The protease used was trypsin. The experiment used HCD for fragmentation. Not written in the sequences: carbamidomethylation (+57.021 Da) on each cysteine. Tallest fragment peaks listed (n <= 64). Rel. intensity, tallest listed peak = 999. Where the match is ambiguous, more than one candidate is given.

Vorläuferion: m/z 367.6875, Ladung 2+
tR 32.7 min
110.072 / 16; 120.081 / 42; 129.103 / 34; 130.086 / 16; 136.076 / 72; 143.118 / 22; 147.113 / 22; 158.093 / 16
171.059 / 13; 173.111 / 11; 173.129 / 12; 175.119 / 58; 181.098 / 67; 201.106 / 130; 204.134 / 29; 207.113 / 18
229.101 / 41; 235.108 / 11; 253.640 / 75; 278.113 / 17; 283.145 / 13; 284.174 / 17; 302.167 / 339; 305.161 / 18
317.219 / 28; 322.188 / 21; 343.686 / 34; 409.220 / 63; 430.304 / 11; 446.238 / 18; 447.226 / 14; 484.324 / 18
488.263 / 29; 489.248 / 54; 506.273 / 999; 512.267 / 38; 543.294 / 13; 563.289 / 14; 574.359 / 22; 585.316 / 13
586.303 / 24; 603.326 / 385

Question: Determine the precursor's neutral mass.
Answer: With 1.00728 as the proton mass, (m/z − 1.00728) × 2 = 733.360 Da.

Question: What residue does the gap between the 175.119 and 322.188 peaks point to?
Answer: With a residue mass of 147.068, phenylalanine (F) matches the gap of 147.069.

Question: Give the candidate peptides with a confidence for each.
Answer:
1. MPPSFR	99%

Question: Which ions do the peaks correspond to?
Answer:
y1	175.119
y2	322.188
y3	409.220
y4	506.273
y4 2+	253.640
y5	603.326
y5 2+	302.167
b2	229.101
y1-NH3	158.093
y2-NH3	305.161
y4-H2O	488.263
y4-NH3	489.248
y5-H2O	585.316
y5-NH3	586.303
a2	201.106
internal-SF-CO	207.113
internal-SF	235.108
imm(F)	120.081

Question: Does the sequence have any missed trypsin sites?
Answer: Missed sites: 0.

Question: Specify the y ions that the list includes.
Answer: y1, y2, y3, y4 and y5.